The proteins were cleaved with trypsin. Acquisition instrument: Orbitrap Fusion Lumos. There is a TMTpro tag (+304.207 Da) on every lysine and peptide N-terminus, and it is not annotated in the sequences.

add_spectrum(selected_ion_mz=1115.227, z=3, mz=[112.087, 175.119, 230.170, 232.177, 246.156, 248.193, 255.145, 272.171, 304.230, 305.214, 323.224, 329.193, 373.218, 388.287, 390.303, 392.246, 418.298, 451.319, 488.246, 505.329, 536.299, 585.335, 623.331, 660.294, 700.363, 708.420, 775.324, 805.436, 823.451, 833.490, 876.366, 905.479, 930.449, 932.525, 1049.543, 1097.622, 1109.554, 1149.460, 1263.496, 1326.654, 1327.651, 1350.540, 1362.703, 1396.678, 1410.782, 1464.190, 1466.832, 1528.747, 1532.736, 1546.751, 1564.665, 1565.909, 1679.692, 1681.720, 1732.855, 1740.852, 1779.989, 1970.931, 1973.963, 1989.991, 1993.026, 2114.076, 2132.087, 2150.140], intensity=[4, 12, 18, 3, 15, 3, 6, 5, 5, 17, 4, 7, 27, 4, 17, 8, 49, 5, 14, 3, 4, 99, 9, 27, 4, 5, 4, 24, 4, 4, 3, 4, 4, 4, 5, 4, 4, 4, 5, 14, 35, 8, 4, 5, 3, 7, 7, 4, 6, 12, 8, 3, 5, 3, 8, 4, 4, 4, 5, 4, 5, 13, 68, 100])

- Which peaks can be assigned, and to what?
  y1+ = 175.119; y2+ = 272.171; y3+ = 373.218; y4+ = 488.246; y6+ = 660.294; y7+ = 775.324; y8+ = 876.366; y11+ = 1149.460; y12+ = 1263.496; y13+ = 1350.540; y15+ = 1564.665; y16+ = 1679.692; b1+ = 418.298; b6+ = 905.479; b8+ = 1466.832; b9+ = 1565.909; b11+ = 1779.989; y2-NH3+ = 255.145; a1+ = 390.303; prec-NH3+++ = 1109.554; imm. R-NH3 = 112.087; intact tag = 305.214

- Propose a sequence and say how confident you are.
  LPSSTDKEVVDTLSNGSETDGDDTPR (near certain, 99%)

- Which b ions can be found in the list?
  b1, b6, b8, b9 and b11.